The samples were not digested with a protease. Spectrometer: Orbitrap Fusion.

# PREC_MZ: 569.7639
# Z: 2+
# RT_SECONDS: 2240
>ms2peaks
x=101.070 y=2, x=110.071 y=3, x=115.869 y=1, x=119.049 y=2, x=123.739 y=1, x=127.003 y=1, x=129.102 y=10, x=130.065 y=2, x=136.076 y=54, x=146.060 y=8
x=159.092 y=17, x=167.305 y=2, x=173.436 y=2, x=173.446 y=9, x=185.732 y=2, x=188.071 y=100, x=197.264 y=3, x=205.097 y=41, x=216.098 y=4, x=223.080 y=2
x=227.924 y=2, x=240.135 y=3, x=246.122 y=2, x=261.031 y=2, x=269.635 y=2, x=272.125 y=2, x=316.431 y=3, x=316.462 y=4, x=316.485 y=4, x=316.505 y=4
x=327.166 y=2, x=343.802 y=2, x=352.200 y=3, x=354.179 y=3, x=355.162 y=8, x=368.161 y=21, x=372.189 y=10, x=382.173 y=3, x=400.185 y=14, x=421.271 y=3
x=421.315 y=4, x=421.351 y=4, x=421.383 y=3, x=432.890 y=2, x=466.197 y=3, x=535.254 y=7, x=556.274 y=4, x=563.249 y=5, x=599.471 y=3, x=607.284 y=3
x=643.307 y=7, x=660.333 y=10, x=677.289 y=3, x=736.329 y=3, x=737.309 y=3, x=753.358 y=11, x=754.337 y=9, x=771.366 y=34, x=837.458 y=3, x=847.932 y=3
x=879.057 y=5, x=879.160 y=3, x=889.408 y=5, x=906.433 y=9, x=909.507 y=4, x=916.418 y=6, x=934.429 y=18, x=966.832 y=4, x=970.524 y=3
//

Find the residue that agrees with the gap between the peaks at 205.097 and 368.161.
Here the gap is 163.064, a match for tyrosine (Y) with its residue mass of 163.063.

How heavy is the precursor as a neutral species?
Using (m/z − 1.00728) × 2, the mass is 1137.513 Da.

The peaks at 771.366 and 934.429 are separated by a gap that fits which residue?
The distance between the peaks is 163.063, which fits the residue mass of tyrosine (Y), 163.063.

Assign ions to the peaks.
imm. Q: 101.070
imm. Y: 136.076
imm. W: 159.092
y1: 205.097
int(SQ): 216.098
b2-H2O: 240.135
b5-H2O^2: 269.635
int(PSS): 272.125
b3-H2O: 354.179
b3-NH3: 355.162
y2: 368.161
b3: 372.189
int(PSSQ): 400.185
int(SSQY): 466.197
b5: 556.274
int(PSSQY): 563.249
b6: 643.307
b7-H2O: 753.358
b7-NH3: 754.337
b7: 771.366
a8: 906.433
b8-H2O: 916.418
b8: 934.429

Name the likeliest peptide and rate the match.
{"KENPSSQYW": "99%"}

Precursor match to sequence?
The calculated m/z equals 569.7618; accordingly, the error equals +3.6 ppm.

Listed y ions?
y1 and y2.

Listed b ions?
b3, b5, b6, b7 and b8.